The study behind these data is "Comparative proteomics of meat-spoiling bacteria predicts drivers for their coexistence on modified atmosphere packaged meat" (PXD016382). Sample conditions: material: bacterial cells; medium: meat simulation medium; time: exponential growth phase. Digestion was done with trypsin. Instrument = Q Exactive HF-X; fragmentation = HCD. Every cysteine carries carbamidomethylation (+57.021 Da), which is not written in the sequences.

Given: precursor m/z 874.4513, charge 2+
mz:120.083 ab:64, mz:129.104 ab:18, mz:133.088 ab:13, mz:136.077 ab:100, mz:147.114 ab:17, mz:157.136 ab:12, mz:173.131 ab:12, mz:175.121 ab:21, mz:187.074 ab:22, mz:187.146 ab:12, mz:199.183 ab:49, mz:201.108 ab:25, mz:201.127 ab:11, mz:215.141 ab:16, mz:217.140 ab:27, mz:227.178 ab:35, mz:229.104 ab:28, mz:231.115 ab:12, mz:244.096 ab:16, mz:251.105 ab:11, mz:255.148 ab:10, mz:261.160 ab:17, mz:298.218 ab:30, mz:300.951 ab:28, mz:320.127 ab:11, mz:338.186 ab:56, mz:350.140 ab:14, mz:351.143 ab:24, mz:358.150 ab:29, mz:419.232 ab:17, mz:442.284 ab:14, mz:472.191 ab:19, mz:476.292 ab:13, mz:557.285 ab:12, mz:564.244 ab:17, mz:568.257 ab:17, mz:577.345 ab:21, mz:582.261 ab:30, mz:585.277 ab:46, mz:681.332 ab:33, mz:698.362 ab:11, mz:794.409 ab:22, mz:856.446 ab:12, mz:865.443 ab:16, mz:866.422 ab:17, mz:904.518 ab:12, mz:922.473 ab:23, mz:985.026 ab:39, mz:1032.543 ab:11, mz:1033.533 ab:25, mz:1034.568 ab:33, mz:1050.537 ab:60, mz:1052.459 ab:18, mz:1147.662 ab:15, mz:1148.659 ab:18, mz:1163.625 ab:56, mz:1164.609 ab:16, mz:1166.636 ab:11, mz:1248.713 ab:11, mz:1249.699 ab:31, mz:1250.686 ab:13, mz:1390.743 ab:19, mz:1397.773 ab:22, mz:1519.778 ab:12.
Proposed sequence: PMENLIQQLVEDYR
Conf.: confident
Could also be: none in contention
Molecular formula: C76H122N20O25S; Precursor error: +15.4 ppm; Share of listed intensity explained: 52%; Backbone bonds with an ion: 11 of 13; Protein match: DNA starvation/stationary phase protection protein (CKN69_08575, A0A7Z8CY19); Taxon: Carnobacterium divergens; Cleavage: one end was not made by the enzyme
Interpreted peaks:
mz:120.083 ab:64 (?), mz:129.104 ab:18 (?), mz:133.088 ab:13 (?), mz:136.077 ab:100 (immonium Y), mz:147.114 ab:17 (?), mz:157.136 ab:12 (?), mz:173.131 ab:12 (?), mz:175.121 ab:21 (y1), mz:187.074 ab:22 (?), mz:187.146 ab:12 (?), mz:199.183 ab:49 (internal LI-28), mz:201.108 ab:25 (a2), mz:201.127 ab:11 (?), mz:215.141 ab:16 (?), mz:217.140 ab:27 (?), mz:227.178 ab:35 (internal LI), mz:229.104 ab:28 (b2), mz:231.115 ab:12 (?), mz:244.096 ab:16 (internal EN), mz:251.105 ab:11 (?), mz:255.148 ab:10 (?), mz:261.160 ab:17 (?), mz:298.218 ab:30 (?), mz:300.951 ab:28 (?), mz:320.127 ab:11 (?), mz:338.186 ab:56 (y2), mz:350.140 ab:14 (?), mz:351.143 ab:24 (?), mz:358.150 ab:29 (b3), mz:419.232 ab:17 (?), mz:442.284 ab:14 (?), mz:472.191 ab:19 (b4), mz:476.292 ab:13 (?), mz:557.285 ab:12 (a5), mz:564.244 ab:17 (y4-18), mz:568.257 ab:17 (b5-17), mz:577.345 ab:21 (?), mz:582.261 ab:30 (y4), mz:585.277 ab:46 (b5), mz:681.332 ab:33 (y5), mz:698.362 ab:11 (b6), mz:794.409 ab:22 (y6), mz:856.446 ab:12 (?), mz:865.443 ab:16 (parent-18^2), mz:866.422 ab:17 (?), mz:904.518 ab:12 (?), mz:922.473 ab:23 (y7), mz:985.026 ab:39 (?), mz:1032.543 ab:11 (y8-18), mz:1033.533 ab:25 (?), mz:1034.568 ab:33 (?), mz:1050.537 ab:60 (y8), mz:1052.459 ab:18 (?), mz:1147.662 ab:15 (?), mz:1148.659 ab:18 (?), mz:1163.625 ab:56 (y9), mz:1164.609 ab:16 (?), mz:1166.636 ab:11 (b10), mz:1248.713 ab:11 (?), mz:1249.699 ab:31 (?), mz:1250.686 ab:13 (?), mz:1390.743 ab:19 (y11), mz:1397.773 ab:22 (?), mz:1519.778 ab:12 (y12).